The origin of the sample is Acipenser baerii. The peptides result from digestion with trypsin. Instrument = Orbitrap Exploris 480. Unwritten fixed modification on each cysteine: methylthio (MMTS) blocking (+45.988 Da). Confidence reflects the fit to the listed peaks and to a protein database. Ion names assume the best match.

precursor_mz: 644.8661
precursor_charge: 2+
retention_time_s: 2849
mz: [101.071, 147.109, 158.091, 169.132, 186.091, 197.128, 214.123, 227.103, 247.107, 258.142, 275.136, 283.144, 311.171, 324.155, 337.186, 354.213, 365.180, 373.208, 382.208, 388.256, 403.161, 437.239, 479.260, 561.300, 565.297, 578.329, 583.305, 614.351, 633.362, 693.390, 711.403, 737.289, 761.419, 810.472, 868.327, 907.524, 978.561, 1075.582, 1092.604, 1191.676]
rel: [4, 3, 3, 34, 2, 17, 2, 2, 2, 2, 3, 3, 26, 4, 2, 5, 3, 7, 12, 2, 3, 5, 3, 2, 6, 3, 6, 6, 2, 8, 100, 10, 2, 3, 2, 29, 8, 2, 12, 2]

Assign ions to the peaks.
| m/z | ion |
|---|---|
| 101.071 | Q immonium |
| 169.132 | a2 |
| 197.128 | b2 |
| 227.103 | internal PE |
| 258.142 | y2-NH3 |
| 311.171 | b3 |
| 324.155 | internal PPE |
| 354.213 | a4 |
| 365.180 | b4-NH3 |
| 382.208 | b4 |
| 388.256 | y3 |
| 437.239 | internal PPEL |
| 479.260 | b5 |
| 561.300 | b6-NH3 |
| 565.297 | internal PPELQ |
| 578.329 | b6 |
| 614.351 | y5 |
| 633.362 | internal PVPPEL |
| 693.390 | y6-H2O |
| 711.403 | y6 |
| 810.472 | y7 |
| 907.524 | y8 |
| 978.561 | y9 |
| 1075.582 | y10-NH3 |
| 1092.604 | y10 |
| 1191.676 | y11 |

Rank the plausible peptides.
PVNAPVPPELQK, probability 99%